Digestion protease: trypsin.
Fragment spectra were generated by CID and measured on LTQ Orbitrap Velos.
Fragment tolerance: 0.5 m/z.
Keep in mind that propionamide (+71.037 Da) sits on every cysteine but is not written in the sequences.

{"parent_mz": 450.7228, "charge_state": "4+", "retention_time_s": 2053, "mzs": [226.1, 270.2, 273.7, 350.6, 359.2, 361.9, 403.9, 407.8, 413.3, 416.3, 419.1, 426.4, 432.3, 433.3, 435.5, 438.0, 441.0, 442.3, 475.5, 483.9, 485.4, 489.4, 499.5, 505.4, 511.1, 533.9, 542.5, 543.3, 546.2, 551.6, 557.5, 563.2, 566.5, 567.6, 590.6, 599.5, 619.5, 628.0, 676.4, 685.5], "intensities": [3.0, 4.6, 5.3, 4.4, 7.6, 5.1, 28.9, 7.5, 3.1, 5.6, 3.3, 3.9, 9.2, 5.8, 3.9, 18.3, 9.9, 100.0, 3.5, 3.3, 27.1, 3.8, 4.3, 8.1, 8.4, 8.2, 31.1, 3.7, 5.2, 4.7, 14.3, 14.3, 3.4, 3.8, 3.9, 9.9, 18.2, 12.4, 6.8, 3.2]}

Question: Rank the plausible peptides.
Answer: IRFEGNNYSEEWKK [99%]

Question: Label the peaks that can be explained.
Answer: 270.2 [b2]; 403.9 [y6(2+)]; 416.3 [b7(2+)]; 485.4 [y7(2+)]; 511.1 [y12(3+)]; 542.5 [y8(2+)]; 563.2 [y13(3+)]; 599.5 [y9(2+)]; 628.0 [y10(2+)]

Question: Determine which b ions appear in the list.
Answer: b2 and b7.

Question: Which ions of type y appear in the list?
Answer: y6, y7, y8, y9, y10, y12 and y13.

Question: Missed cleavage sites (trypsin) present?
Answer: 2; cleavage was missed after R2 and K13.